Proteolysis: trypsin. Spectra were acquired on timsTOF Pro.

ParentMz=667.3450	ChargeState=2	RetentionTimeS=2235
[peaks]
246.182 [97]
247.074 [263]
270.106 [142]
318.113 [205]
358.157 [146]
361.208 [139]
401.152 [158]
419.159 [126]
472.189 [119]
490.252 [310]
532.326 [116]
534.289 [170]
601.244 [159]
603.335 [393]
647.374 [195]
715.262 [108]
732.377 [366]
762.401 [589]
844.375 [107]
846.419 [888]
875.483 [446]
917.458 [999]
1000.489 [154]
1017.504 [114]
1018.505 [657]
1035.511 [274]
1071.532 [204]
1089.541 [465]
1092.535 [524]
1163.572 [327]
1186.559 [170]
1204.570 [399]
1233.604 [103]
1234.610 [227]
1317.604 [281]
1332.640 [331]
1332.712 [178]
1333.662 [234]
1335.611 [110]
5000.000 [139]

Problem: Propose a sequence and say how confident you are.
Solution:
#1 VAAGC[Carbamidomethyl]LDINSSVK (99%)

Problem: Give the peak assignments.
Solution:
246.182	y2
534.289	y5
647.374	y6
762.401	y7
875.483	y8
1035.511	y9
1092.535	y10
1163.572	y11
1234.610	y12
1017.504	y9-H2O

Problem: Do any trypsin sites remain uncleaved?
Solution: There are none.

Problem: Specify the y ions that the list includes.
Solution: y2, y5, y6, y7, y8, y9, y10, y11 and y12.

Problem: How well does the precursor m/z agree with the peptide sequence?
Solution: Referenced to the computed m/z of 667.3427, the error is +3.5 ppm.